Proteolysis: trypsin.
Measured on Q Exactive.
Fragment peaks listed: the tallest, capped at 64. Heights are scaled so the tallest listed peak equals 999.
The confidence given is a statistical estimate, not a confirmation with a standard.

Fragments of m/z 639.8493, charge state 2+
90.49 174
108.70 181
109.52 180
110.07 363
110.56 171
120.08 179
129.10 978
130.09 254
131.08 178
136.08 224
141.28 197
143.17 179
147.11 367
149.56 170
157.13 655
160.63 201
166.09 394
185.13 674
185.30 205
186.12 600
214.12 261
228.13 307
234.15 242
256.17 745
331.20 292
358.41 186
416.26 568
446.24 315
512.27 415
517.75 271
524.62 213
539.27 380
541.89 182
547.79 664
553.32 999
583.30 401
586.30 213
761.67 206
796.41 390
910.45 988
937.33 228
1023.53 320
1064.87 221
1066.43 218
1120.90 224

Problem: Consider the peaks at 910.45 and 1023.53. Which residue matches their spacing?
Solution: The spacing of 113.08 matches leucine or isoleucine (L/I), whose residue mass is 113.08.

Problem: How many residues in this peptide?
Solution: 12 residues in total.

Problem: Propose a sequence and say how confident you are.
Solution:
#1 IAALNQDHGLAR (0.99)

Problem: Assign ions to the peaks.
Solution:
110.07 imm(H)
157.13 a(2)
185.13 b(2)
228.13 LN internal
256.17 b(3)
416.26 y(4)
512.27 y(9) 2+
539.27 y(10)-NH3 2+
547.79 y(10) 2+
553.32 y(5)
583.30 y(11) 2+
796.41 y(7)
910.45 y(8)
1023.53 y(9)

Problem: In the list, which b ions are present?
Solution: b2 and b3.

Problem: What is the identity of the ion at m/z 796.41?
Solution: m/z 796.41, ion y(7), the last 7 residues (QDHGLAR), charge 1+.

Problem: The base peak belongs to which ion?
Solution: The peak at m/z 553.32 belongs to y(5), i.e. the last 5 residues (HGLAR), charge 1+.